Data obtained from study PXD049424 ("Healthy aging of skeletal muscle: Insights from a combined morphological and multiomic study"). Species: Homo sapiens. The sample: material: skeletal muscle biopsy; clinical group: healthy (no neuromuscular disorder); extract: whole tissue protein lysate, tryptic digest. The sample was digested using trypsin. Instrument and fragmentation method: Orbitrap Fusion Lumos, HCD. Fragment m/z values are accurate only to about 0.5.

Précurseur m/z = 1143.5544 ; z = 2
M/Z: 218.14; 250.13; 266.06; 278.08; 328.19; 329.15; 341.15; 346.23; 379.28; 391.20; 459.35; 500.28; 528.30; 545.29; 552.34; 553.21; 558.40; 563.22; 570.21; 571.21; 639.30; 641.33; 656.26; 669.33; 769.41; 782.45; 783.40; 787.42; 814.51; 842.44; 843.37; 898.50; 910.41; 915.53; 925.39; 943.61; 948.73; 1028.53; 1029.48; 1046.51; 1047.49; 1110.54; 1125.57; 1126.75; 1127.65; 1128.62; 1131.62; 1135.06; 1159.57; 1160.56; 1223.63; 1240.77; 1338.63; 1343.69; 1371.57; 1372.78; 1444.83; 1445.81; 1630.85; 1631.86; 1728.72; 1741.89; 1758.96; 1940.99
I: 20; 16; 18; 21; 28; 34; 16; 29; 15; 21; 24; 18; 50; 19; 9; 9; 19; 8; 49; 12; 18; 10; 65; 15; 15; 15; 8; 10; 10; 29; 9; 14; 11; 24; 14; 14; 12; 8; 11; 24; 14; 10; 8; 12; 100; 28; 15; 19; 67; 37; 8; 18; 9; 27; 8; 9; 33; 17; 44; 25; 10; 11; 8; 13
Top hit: NYLHQWTCLPDQNDVIQAK
Probability: 0.99
Mods: none
Molecular formula: C101H152N28O31S
Share of listed intensity explained: 77%
Bond coverage: 14 of 18
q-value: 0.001
Protein match: Nebulin (NEB, P20929)
Matched peaks:
218.14	y2
250.13	a2
278.08	b2
328.19	y3-18
346.23	y3
391.20	b3
459.35	y4
500.28	a4
528.30	b4
558.40	y5
639.30	b5-17
656.26	b5
769.41	y7-18
787.42	y7
814.51	a6
842.44	b6
843.37	b6 M+1
898.50	y8-17
915.53	y8
925.39	b7-18
943.61	b7
948.73	y16^2+
1028.53	b8-18
1029.48	b8-17
1046.51	b8
1047.49	b8 M+1
1110.54	y10-17
1127.65	y10
1128.62	y10 M+1
1131.62	a9
1159.57	b9
1160.56	b9 M+1
1223.63	y11-17
1240.77	y11
1343.69	y12
1371.57	b11
1444.83	y13
1445.81	y13 M+1
1630.85	y14
1631.86	y14 M+1
1728.72	b14
1741.89	y15-17
1758.96	y15
1940.99	b16